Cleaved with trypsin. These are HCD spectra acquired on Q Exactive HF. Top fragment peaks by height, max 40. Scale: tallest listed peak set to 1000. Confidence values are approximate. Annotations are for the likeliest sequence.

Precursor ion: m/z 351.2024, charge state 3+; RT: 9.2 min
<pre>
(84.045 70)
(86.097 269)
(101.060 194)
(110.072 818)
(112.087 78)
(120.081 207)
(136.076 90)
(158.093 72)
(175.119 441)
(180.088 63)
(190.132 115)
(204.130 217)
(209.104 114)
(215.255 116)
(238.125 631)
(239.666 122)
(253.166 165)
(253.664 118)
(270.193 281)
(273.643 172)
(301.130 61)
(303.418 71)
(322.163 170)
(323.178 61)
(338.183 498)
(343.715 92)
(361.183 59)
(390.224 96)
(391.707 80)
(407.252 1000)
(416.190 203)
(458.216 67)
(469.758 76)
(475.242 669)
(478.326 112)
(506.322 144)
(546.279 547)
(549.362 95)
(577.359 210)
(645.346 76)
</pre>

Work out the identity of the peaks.
y1 175.119
y2 338.183
y3 475.242
y3^2+ 238.125
y4 546.279
y4^2+ 273.643
y5 645.346
y5^2+ 323.178
y6^2+ 391.707
y7^2+ 469.758
b2 270.193
b3 407.252
b3^2+ 204.130
b4 506.322
b4^2+ 253.664
b5 577.359
y1-NH3 158.093
y3-NH3 458.216
b2-NH3 253.166
b3-NH3 390.224
a4 478.326
a5 549.362
internal-AH 209.104
internal-HY 301.130
immonium L/I 86.097
immonium H 110.072
immonium R-NH3 112.087
immonium Y 136.076

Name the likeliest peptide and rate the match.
{"IRHVAHYR": "99%"}